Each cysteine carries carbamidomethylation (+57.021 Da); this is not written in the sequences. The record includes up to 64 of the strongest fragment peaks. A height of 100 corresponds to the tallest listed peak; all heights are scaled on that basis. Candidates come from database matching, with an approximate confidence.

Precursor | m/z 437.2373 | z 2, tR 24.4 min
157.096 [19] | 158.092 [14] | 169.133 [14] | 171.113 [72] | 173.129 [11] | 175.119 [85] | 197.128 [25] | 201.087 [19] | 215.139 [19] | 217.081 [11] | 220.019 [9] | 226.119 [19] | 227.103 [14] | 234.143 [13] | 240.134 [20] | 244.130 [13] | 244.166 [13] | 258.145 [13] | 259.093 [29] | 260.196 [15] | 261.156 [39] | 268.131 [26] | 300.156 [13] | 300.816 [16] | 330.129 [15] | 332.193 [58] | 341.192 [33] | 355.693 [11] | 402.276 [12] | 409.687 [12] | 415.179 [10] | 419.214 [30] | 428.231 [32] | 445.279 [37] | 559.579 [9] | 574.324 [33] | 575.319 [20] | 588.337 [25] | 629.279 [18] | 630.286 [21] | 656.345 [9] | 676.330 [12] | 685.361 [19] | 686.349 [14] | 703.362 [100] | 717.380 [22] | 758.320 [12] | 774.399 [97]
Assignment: VAEEIANK
How sure: 99%
Modifications: none
Molecular formula: C37H64N10O14
Calculated monoisotopic mass: 872.4603 Da
Precursor mass error: -0.3 ppm
Matched intensity: 46%
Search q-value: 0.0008
Source protein: 3-oxoacyl-[acyl-carrier-protein] reductase FabG (fabG, O67610)
Position in protein: 47-54
Protein's organism: Aquifex aeolicus
Neutral mass: 872.460 Da
Cleavage: one end was not made by the enzyme
Order taken from the database: N7-K8
Fragment matches: 261.16 (y(2)); 332.19 (y(3)); 445.28 (y(4)); 574.32 (y(5)); 703.36 (y(6)); 774.40 (y(7)); 171.11 (b(2)); 300.16 (b(3)); 244.13 (y(2)-NH3); 428.23 (prec-H2O++); 201.09 (int. AE); 259.09 (int. EE); 330.13 (int. AEE)

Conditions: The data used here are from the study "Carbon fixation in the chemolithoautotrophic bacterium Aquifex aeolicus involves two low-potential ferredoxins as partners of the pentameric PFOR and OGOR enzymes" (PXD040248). Taxon: Aquifex aeolicus. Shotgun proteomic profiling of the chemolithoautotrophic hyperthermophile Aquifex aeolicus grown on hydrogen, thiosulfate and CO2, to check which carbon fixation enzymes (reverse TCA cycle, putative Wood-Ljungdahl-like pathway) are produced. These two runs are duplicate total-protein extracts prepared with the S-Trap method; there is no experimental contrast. The sample: strain: VF5; material: cells; medium: SME mineral medium with thiosulfate under H2/CO2; time: late exponential phase; extract: total protein extract (5% SDS), S-Trap digestion. The digesting enzyme was trypsin. Note that the data were acquired on Q Exactive with HCD fragmentation.